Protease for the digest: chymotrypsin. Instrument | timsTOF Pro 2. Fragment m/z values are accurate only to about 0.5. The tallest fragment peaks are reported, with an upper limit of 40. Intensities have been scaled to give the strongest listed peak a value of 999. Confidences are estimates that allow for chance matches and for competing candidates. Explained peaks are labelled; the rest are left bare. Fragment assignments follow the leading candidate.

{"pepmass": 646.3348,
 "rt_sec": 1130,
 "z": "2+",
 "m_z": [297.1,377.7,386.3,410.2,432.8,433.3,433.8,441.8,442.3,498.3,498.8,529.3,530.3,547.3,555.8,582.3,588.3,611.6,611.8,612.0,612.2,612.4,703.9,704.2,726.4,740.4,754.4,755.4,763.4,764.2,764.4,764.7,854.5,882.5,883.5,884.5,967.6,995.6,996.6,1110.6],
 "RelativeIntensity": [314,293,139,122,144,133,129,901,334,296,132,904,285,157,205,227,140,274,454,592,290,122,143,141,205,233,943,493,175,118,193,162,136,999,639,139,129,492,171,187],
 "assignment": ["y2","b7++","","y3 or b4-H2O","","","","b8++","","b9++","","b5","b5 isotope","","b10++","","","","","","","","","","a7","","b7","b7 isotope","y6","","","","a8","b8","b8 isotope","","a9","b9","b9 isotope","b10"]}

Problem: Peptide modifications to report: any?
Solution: No.

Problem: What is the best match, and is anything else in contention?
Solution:
- TIRGTPQQIDY (99%)

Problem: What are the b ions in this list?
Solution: b5, b7, b8, b9 and b10.

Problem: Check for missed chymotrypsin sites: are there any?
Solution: No missed cleavages.

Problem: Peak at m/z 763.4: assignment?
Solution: Ion y6 is the peak at m/z 763.4: the last 6 residues (PQQIDY), charge 1+.